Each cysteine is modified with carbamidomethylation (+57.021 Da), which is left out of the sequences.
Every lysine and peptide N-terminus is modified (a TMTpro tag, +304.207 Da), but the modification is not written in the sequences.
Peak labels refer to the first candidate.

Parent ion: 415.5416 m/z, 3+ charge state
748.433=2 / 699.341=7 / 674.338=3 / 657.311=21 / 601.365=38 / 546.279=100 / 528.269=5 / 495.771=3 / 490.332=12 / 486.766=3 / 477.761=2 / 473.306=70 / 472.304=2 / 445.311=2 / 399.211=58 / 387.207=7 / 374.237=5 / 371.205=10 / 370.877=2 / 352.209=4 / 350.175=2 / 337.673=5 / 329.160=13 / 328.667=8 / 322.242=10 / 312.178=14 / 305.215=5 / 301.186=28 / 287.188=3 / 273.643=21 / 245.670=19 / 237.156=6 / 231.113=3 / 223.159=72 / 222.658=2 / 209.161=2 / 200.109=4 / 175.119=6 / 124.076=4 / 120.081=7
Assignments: 120.081 -> imm F; 175.119 -> y1; 200.109 -> y3++; 273.643 -> y4++; 305.215 -> intact tag; 312.178 -> y2; 328.667 -> y5-H2O++; 329.160 -> y5-NH3++; 337.673 -> y5++; 387.207 -> y6++; 399.211 -> y3; 473.306 -> b2-H3PO4; 486.766 -> b6-H3PO4++; 528.269 -> y4-H2O; 546.279 -> y4; 601.365 -> b3-H3PO4; 657.311 -> y5-NH3; 674.338 -> y5; 699.341 -> b3; 748.433 -> b4-H3PO4
Best hit: S(+79.97)VQFSHR
Match probability: 0.99
Not ruled out: none found
Chemical formula: C45[13C]7H83N14[15N]2O17P; Mass error: -0.4 ppm; Explained intensity: 67%; Backbone bonds with an ion: 6 of 6; Order taken from the database: none

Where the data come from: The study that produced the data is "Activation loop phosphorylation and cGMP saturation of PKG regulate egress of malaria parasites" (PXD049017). The sample was taken from Plasmodium falciparum 3D7. Experimental condition: strain: 3D7; material: schizonts; treatment: compound 2 for 2 h then washout for 15 min; extract: phosphopeptides (SMOAC TiO2 and Fe-NTA), high pH reversed-phase fraction; tmt mix: PKG-GFP control, pkg T695A and pkg T695E lines (rapamycin treated), 3 biological x 2 technical replicates; fraction: 4. Cleaved with trypsin. Instrument and fragmentation method: Orbitrap Eclipse, CID.